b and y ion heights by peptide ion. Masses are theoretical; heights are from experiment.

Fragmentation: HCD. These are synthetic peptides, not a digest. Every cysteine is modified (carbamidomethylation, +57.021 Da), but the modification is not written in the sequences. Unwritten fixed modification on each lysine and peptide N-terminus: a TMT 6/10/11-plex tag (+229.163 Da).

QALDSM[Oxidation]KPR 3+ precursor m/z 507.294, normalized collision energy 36
175.12: 15 "y1+"
272.17: 15 "y2+"
315.22: 8 "y3++"
358.23: 19 "b1+"
429.27: 19 "b2+"
432.25: 50 "y5++"
542.35: 12 "b3+"
581.83: 4 "y8++"
624.85: 12 "b7++"
657.38: 100 "b4+"
744.41: 8 "b5+"

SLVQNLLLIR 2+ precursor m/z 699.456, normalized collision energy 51
175.12: 85 "y1+"
288.20: 14 "y2+"
317.20: 78 "b1+"
401.29: 11 "y3+"
430.29: 100 "b2+"
514.37: 6 "y4+"
529.35: 94 "b3+"
627.46: 4 "y5+"
657.41: 83 "b4+"
741.50: 3 "y6+"
771.46: 78 "b5+"
869.56: 3 "y7+"
884.54: 12 "b6+"
968.63: 3 "y8+"
997.62: 1 "b7+"
1081.71: 1 "y9+"

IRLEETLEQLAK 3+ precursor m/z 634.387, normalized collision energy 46
250.18: 11 "b2++"
306.72: 2 "b3++"
343.25: 12 "b1+"
371.24: 19 "b4++"
376.28: 62 "y1+"
435.77: 27 "b5++"
447.31: 100 "y2+"
486.29: 27 "b6++"
499.36: 7 "b2+"
542.83: 13 "b7++"
560.40: 38 "y3+"
607.35: 27 "b8++"
612.44: 2 "b3+"
688.46: 13 "y4+"
741.48: 9 "b4+"
817.50: 7 "y5+"
870.52: 17 "b5+"
930.58: 3 "y6+"
971.57: 12 "b6+"
1084.66: 7 "b7+"
1213.70: 17 "b8+"
1341.76: 5 "b9+"

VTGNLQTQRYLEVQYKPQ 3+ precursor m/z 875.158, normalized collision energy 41
147.08: 36 "y1+"
244.13: 100 "y2+"
329.24: 69 "b1+"
430.29: 21 "b2+"
487.31: 15 "b3+"
601.35: 57 "b4+"
614.35: 10 "b9++"
695.89: 3 "b10++"
714.43: 28 "b5+"
752.43: 3 "b11++"
764.45: 8 "y4+"
816.95: 19 "b12++"
842.49: 27 "b6+"
866.48: 7 "b13++"
891.49: 2 "y12++"
892.51: 5 "y5+"
930.51: 15 "b14++"
943.54: 9 "b7+"
991.58: 5 "y6+"
1012.06: 6 "y14++"
1071.60: 6 "b8+"
1097.59: 2 "y16++"
1120.62: 2 "y7+"
1148.12: 2 "y17++"
1233.70: 4 "y8+"
1503.85: 2 "b11+"
1632.89: 2 "b12+"